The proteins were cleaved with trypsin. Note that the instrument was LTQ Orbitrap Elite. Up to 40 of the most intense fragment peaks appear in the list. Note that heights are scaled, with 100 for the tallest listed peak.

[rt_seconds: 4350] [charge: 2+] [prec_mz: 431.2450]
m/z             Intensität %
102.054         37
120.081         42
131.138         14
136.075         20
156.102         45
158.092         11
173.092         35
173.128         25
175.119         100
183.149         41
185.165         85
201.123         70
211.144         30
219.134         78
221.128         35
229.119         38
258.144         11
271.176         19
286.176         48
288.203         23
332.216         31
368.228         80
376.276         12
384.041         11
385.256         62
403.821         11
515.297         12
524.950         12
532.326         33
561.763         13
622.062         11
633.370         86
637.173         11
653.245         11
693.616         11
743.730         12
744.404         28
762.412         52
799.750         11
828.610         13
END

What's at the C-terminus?
Arginine (R).

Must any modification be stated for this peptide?
No, none.

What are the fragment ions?
175.119: y1 +R, 288.203: y2 +L, 385.256: y3 +P, 532.326: y4 +F, 633.370: y5 +T, 762.412: y6 +E, 229.119: b2 +VE, 158.092: y1-NH3, 271.176: y2-NH3, 368.228: y3-NH3, 515.297: y4-NH3, 744.404: y6-H2O, 201.123: a2, 183.149: PL-CO internal, 211.144: PL internal, 102.054: imm E, 120.081: imm F

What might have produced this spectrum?
VETFPLR [near certain]

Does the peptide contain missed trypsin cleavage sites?
No missed cleavages.

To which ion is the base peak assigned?
That peak, m/z 175.119, is y1: the last residue (R), charge 1+.